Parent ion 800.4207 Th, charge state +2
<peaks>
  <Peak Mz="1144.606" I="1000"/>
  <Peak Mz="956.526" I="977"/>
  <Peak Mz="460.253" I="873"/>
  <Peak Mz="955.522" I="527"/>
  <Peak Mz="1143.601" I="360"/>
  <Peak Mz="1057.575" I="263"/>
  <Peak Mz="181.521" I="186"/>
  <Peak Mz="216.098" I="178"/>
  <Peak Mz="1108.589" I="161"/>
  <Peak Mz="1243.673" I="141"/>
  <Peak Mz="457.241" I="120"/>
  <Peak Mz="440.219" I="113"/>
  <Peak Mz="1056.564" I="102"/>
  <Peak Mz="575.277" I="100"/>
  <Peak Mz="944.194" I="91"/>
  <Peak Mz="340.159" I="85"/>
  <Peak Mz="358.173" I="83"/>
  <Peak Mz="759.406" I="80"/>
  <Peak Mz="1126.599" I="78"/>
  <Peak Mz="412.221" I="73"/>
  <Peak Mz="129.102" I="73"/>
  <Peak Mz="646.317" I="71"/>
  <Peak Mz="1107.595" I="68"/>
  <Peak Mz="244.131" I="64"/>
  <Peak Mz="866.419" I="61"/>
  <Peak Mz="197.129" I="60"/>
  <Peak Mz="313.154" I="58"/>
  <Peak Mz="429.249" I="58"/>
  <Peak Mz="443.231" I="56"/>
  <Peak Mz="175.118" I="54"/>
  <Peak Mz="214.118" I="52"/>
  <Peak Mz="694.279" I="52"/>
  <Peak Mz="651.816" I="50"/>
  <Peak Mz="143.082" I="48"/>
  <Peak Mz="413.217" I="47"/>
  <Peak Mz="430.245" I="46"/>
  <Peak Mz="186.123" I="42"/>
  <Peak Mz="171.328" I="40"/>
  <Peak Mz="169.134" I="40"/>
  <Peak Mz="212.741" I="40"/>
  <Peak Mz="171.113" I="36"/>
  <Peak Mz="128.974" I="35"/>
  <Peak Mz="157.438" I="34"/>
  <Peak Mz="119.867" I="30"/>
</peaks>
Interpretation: AATNVSTPVLADPTSR
P(correct): 99%
Alternative assignments: nothing close
Modified residues: none | Molecular formula: C67H114N20O25 | Calculated monoisotopic mass: 1598.8264 Da | Error: +0.3 ppm | Matched intensity: 47% | Source protein: TFIIS N-terminal domain-containing protein (TGME49_269710, S8EY76) | Taxon: Toxoplasma gondii | Observed mass: 1598.827 Da
Peaks accounted for:
y1	175.118
y4	460.253
y5	575.277
y6	646.317
y7	759.406
y9	955.522
y10	1056.564
y11	1143.601
b2	143.082
b3	244.131
b4	358.173
b5	457.241
y4-NH3	443.231
b4-H2O	340.159
b5-NH3	440.219
a5	429.249
int PV-CO	169.134
int NV-CO	186.123
int PV	197.129
int NV	214.118
int TN	216.098

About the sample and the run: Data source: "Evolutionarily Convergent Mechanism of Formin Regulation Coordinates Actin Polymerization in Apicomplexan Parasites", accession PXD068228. Sample from Toxoplasma gondii ME49. The sample: strain: ME49; extract: in-gel tryptic digest. enzyme=trypsin. Analysis was carried out on Orbitrap Eclipse.